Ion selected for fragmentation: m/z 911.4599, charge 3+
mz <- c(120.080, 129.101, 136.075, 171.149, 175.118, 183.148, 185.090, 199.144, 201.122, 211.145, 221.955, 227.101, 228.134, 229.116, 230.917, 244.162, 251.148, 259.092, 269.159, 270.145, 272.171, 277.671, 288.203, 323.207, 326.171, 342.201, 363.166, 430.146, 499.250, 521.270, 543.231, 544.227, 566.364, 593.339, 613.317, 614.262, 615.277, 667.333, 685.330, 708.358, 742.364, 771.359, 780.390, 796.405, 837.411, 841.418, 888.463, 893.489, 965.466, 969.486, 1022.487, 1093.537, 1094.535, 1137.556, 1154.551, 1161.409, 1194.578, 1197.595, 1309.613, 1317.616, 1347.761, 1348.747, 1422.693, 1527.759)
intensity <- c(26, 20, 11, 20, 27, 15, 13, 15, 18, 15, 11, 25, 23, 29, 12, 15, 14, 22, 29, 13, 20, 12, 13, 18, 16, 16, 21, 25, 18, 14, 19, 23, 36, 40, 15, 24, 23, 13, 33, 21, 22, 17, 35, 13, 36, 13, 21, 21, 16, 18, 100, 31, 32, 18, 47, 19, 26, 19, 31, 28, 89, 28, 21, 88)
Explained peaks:
y1+: 175.118
y2+: 288.203
y5+: 593.339
y6+: 708.358
y7+: 837.411
y8+: 965.466
y9+: 1022.487
y10+: 1093.537
y11+: 1194.578
y12+: 1309.613
y13+: 1422.693
b2+: 199.144
b6+: 613.317
b7+: 742.364
b8+: 841.418
b9+: 969.486
b11+: 1197.595
a2+: 171.149
int. IDI: 342.201
imm(Y): 136.075
y10+ iso1: 1094.535
Match: VVLDGEEVQIDILDTAGQEDYAAIR, confident, 99%
PTMs: none
Theoretical neutral mass: 2731.3552 Da
Mass error: +1.0 ppm
Bond coverage: 17 of 24
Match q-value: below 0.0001
Stretches of unproven order: L3-E6, I10-D11, Y21-A23

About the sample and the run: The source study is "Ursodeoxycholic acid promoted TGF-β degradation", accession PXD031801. Sample from Mus musculus. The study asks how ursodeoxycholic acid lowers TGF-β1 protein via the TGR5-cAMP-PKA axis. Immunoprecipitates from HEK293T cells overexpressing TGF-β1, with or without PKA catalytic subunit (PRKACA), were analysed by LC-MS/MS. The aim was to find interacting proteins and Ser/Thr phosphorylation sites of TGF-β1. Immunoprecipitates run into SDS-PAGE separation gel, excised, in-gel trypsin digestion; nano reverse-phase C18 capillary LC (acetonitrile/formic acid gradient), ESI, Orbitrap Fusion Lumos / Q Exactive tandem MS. Enzyme used for proteolysis: trypsin. The fragmentation method was HCD, and the measurements were made on Orbitrap Fusion Lumos.